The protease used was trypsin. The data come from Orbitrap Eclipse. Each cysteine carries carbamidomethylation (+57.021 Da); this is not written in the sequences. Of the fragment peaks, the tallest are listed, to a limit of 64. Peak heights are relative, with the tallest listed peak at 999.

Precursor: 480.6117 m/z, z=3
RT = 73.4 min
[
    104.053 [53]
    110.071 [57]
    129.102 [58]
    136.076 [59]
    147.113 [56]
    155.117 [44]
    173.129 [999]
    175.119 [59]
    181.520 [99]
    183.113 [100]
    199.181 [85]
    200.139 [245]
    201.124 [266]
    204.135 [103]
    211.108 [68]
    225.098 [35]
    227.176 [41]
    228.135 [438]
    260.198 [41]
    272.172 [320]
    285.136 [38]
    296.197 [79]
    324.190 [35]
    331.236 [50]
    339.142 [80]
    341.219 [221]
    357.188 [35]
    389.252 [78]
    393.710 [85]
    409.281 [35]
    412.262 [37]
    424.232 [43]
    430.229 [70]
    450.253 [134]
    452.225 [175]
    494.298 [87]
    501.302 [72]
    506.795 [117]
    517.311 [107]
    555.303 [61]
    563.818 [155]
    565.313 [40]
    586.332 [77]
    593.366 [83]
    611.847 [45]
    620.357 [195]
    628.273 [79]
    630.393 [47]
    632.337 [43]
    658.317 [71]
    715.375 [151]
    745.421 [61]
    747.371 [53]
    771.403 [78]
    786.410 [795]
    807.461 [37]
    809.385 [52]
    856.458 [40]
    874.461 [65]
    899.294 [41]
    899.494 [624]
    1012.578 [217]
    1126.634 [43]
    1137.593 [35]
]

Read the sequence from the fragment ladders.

Taking the precursor at m/z 480.6117 with its charge of 3+, we get a neutral mass of 1438.813 Da.

y ladder, starting at 19.018 for water plus a proton, read from the C-terminus:
y1 147.113: +128.095 = K
y2 204.135: +57.022 = G
y4 430.229: +226.094 = a gap consistent with E + P
y5 586.332: +156.103 = R
y6 715.375: +129.043 = E
y7 786.410: +71.035 = A
y8 899.494: +113.084 = L/I
y9 1012.578: +113.084 = L/I
y10 1126.634: +114.056 = N
What remains between the final y ion and the whole peptide (MH+)? 313.19 = an unresolved gap

Reading, N- to C-terminus: [gap 313.19]NLLAER[gap 226.094]GK (unresolved stretches are given as masses). L = Leu or Ile.

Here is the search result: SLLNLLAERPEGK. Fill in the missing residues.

The gap of 313.19 is SLL, calculated 313.200.
The gap of 226.094 is PE, calculated 226.095.
The whole peptide comes to 1438.814 Da, against 1438.813 measured.

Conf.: 0.99
Fragment ions:
- 173.13: a(2)
- 786.41: y(7)
- 899.49: y(8)
- 228.14: int LN
- 201.12: b(2)
- 200.14: int LN-CO
- 341.22: int LLN
- 1012.58: y(9)
- 620.36: y(11)++
- 563.82: y(10)++
- 715.38: y(6)
- 450.25: y(8)++
- 506.80: y(9)++
- 204.14: y(2)
- 183.11: b(2)-H2O
- 199.18: int LL-CO
- 393.71: y(7)++
- 296.20: b(3)-H2O
- 586.33: y(5)
- 430.23: y(4)
- 555.30: y(10)-NH3++
- 129.10: y(1)-H2O
- 147.11: y(1)
- 611.85: y(11)-NH3++
- 1126.63: y(10)
- 227.18: int LL
- 357.19: int AER
Another precursor seems to contribute: HSNILEDLQTLR (3+, m/z 480.26): y(1) 175.12, b(2) 225.10, b(3) 339.14, y(3) 389.25, b(4) 452.23, y(4) 517.31, b(5) 565.31, y(5) 630.39, y(6) 745.42, b(7) 809.39, y(7) 874.46